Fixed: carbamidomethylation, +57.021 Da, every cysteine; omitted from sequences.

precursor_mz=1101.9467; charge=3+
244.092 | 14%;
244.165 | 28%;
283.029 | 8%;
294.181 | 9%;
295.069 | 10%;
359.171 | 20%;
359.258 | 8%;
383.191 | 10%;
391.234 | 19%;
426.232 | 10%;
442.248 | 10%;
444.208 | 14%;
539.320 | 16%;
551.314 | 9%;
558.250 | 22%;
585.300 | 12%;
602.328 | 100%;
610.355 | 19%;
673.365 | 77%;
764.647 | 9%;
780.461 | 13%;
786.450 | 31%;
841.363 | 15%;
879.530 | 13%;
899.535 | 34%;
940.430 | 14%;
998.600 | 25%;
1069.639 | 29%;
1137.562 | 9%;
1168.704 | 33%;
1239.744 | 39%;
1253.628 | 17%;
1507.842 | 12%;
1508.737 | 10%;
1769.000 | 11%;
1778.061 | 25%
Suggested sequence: TVNENPGEVTLVTTAPLTNLAVAVLLAPNFPK
Chance of being right: 99%
Modified residues: none
Calculated mass: 3302.8126 Da
Protein match: Inosine-uridine preferring nucleoside hydrolase-like (LOC115576895, A0A671UFI0)
Protein positions: 270-301
Fragment assignments: 244.17 y(2); 391.23 y(3); 602.33 y(5); 673.37 y(6); 786.45 y(7); 899.54 y(8); 998.60 y(9); 1069.64 y(10); 1168.70 y(11); 1239.74 y(12); 1778.06 y(17); 444.21 b(4); 558.25 b(5); 841.36 b(8); 940.43 b(9); 1253.63 b(12); 585.30 y(5)-NH3; 244.09 internal NE; 359.17 internal PNF; 383.19 internal PGEV; 426.23 internal PLTN; 539.32 internal PLTNL; 610.36 internal PLTNLA

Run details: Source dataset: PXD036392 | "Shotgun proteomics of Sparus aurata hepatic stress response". The specimen is from Sparus aurata. Sample details: material: liver; trial: overcrowding; time: 54 days. The sample was digested using trypsin. Instrument | Q Exactive.